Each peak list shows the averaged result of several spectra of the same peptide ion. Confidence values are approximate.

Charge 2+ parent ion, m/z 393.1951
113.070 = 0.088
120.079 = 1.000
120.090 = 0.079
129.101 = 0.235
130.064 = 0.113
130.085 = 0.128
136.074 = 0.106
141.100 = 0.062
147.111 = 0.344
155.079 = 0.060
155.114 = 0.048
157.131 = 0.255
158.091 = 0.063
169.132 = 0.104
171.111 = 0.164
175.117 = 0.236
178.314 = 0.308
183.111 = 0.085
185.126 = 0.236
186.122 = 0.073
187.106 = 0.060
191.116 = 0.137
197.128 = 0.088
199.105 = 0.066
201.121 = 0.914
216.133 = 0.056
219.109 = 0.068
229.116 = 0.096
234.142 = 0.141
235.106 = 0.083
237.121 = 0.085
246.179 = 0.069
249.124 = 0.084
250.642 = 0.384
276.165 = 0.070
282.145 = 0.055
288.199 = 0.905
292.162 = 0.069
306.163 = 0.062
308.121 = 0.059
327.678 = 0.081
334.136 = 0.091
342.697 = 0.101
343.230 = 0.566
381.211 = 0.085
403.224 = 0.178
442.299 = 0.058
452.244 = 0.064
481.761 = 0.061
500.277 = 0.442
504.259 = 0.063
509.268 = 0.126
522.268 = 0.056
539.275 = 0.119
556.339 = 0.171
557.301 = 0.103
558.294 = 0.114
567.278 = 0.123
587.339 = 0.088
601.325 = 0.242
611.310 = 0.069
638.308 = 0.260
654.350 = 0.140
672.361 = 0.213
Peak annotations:
120.08  immonium F
147.11  y1
638.31  y6
129.10  y1-H2O
234.14  y2
191.12  a2
130.09  y1-NH3
567.28  y5
334.14  b3
381.21  y3
219.11  b2
452.24  y4
216.13  y2-H2O
Assignment: FADAFSK (secure)
Modified residues: none; Monoisotopic mass: 784.3756 Da; Matched intensity: 25%; Backbone bonds with an ion: 6 of 6; Organism: Escherichia coli

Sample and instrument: The sample derives from Escherichia coli. Fragmentation: HCD.